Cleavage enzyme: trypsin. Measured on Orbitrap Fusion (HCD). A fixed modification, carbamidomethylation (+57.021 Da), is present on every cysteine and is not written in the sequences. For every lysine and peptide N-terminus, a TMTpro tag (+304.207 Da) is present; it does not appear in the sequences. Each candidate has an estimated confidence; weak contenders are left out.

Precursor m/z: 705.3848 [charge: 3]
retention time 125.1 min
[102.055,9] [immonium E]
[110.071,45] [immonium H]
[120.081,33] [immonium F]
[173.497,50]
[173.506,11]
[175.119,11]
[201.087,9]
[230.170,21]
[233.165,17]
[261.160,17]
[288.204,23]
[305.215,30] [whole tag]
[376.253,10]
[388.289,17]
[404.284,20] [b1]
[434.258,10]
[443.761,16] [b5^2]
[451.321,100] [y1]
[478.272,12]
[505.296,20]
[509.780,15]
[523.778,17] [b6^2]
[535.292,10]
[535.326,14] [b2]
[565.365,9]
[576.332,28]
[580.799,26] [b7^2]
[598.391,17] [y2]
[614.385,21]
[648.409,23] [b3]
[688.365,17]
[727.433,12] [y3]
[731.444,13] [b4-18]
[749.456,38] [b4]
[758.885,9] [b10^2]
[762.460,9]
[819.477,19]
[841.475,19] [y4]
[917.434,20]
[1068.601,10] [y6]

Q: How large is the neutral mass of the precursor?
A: With 1.00728 as the proton mass, (m/z − 1.00728) × 3 = 2113.133 Da.

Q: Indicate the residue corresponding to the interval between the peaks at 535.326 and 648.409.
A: The difference is 113.083, which corresponds to leucine or isoleucine (L/I), residue mass 113.084.

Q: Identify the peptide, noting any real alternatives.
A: VMITHCNLNEFK
Probability: 99%

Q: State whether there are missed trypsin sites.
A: The peptide contains none.

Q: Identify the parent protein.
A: N-acetylgalactosaminyltransferase 7 (Galnt7, Q80VA0), residues 595 to 606.